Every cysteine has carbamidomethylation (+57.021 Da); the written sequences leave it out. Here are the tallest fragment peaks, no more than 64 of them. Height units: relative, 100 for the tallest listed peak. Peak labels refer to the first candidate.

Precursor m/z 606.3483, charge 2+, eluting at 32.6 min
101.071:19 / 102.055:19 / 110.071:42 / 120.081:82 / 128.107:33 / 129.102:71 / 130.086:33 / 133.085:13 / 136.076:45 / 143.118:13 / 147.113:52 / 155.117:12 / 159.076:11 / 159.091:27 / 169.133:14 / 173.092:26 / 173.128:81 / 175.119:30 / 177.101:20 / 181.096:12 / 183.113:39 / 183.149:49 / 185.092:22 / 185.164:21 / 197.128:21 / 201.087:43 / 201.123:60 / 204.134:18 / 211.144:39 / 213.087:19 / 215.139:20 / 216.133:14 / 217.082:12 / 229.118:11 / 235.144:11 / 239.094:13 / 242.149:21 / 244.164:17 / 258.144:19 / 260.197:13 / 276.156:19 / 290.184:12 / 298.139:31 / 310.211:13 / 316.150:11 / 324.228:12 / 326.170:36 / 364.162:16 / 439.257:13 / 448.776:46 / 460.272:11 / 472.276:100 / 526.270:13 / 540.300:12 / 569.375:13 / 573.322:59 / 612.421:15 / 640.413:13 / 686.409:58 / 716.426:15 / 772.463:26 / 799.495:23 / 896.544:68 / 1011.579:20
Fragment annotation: 147.113 y1; 276.156 y2; 472.276 y4; 573.322 y5; 686.409 y6; 799.495 y7; 896.544 y8; 448.776 y8(2+); 1011.579 y9; 201.123 b2; 316.150 b3; 129.102 y1-H2O; 130.086 y1-NH3; 258.144 y2-H2O; 183.113 b2-H2O; 298.139 b3-H2O; 173.128 a2; 169.133 int. PV-CO; 183.149 int. PL-CO; 185.092 int. DP-CO; 197.128 int. PV; 211.144 int. PL; 213.087 int. DP; 215.139 int. LT; 217.082 int. TD; 229.118 int. VE; 324.228 int. PLL; 326.170 int. DPL; 439.257 int. DPLL; 102.055 E immonium
Peptide: VTDPLLTPVEK
How sure: confident, 99%
Modified residues: none; Molecular formula: C55H94N12O18; Theoretical neutral mass: 1210.6809 Da; Precursor mass error: +0.9 ppm; Share of listed intensity explained: 60%; Source protein: U3 small nucleolar RNA-associated protein 14 homolog A (UTP14A, Q9BVJ6); Location: 199-209; Measured neutral mass: 1210.682 Da; Residues whose order the peaks leave open: V1-T2, P8-V9

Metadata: Sample source (organism): Homo sapiens. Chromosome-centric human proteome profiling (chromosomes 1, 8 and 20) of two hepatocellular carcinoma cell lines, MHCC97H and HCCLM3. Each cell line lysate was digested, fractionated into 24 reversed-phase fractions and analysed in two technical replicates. Sample conditions: run type: fraction series; strain: MHCC97H; material: cells; health: hepatocellular carcinoma; method: Q Exactive, data-dependent LC-MS/MS. The experiment used HCD for fragmentation.